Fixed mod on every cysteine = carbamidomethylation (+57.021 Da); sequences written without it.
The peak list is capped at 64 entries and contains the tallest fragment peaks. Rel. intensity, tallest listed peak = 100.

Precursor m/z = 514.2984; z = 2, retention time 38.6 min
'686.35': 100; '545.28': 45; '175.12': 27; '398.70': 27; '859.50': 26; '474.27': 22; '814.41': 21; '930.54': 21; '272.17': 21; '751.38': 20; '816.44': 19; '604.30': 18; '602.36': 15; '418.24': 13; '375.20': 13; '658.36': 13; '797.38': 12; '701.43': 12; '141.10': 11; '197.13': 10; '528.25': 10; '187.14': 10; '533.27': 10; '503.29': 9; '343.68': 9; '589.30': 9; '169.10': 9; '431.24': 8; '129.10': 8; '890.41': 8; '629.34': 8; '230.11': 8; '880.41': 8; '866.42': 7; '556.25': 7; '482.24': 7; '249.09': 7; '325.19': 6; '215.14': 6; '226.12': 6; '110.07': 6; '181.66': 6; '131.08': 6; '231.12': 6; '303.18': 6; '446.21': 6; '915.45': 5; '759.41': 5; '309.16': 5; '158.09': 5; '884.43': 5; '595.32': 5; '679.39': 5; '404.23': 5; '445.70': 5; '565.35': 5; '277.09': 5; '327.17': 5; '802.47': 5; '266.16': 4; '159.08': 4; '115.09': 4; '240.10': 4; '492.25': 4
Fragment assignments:
175.12 → y1
859.50 → y9
930.54 → y10
602.36 → y6
701.43 → y7
141.10 → a2
503.29 → y5
169.10 → b2
230.11 → int(AGT)
226.12 → b3
309.16 → b4-H2O
158.09 → y1-NH3
404.23 → y4
327.17 → b4
802.47 → y8
First choice: PAGTVVVAGTR - 99%
PTMs: none
Formula: C44H78N14O14
Monoisotopic mass: 1026.5822 Da
Precursor mass error: +0.1 ppm
Matched intensity: 23%
Bonds covered: 8 of 10
Protein's organism: Mycobacterium tuberculosis
Observed mass: 1026.582 Da
Residues the ladder does not order: A8-T10

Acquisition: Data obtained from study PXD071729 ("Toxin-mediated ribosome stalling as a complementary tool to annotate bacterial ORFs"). The sample was taken from Mycobacterium tuberculosis H37Rv. Proteolysis was carried out with trypsin. Mass spectrometer: Orbitrap Eclipse.